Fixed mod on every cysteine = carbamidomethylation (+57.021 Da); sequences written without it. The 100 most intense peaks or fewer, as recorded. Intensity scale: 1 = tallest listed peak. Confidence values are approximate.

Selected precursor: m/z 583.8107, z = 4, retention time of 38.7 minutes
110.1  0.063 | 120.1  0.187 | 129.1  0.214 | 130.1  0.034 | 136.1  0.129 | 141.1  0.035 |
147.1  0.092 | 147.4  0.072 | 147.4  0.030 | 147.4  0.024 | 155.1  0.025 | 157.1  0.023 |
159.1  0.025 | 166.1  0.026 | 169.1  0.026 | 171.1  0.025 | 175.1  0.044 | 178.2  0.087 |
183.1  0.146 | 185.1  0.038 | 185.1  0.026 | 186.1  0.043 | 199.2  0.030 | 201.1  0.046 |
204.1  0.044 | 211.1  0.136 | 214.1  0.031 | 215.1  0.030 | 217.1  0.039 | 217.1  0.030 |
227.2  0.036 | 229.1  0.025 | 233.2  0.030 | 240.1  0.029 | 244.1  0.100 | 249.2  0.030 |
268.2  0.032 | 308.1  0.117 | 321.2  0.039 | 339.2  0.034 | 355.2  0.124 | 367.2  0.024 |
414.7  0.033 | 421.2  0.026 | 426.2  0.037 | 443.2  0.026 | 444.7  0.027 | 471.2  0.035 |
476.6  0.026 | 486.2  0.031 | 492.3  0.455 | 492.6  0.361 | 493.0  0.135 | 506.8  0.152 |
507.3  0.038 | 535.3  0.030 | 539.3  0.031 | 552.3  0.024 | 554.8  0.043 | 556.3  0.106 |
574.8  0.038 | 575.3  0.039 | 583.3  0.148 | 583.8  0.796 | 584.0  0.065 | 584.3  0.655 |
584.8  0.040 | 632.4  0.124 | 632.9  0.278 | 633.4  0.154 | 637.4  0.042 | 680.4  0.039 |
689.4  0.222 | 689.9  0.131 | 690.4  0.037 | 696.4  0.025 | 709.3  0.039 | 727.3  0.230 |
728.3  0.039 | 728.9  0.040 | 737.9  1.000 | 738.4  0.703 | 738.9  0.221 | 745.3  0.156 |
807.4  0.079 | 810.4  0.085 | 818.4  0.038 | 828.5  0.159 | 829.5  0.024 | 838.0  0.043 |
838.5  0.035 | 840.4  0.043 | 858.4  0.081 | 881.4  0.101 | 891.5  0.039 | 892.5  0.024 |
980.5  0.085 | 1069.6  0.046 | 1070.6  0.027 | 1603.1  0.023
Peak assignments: b12²⁺ 737.9 | y1-H2O 129.1 | y12²⁺ 745.3 | b3²⁺ 211.1 | immonium Y 136.1 | y3-H2O 355.2 | y10²⁺ 632.4 | y5²⁺ 308.1 | y4²⁺ 244.1 | y1 147.1 | b16²⁺ 980.5 | y7 858.4 | b9 1069.6 | y7-H2O 840.4 | y9²⁺ 575.3 | b9 13C 1070.6 | b3 421.2
Assignment: YEKPLVIILNCMRSQNPEK
Match probability: 90%
Chemical formula: C102H170N28O30S2 | Calculated monoisotopic mass: 2331.2079 Da | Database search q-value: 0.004

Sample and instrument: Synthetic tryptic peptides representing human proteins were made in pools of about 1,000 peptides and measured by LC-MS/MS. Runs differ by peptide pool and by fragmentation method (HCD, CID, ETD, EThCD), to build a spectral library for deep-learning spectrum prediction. Sample conditions: run type: standard; material: synthetic tryptic peptide pool. Instrument used: Orbitrap Fusion ETD. Fragmentation used: HCD. Fragment m/z values are accurate only to about 0.5. These are synthetic peptides, not a digest.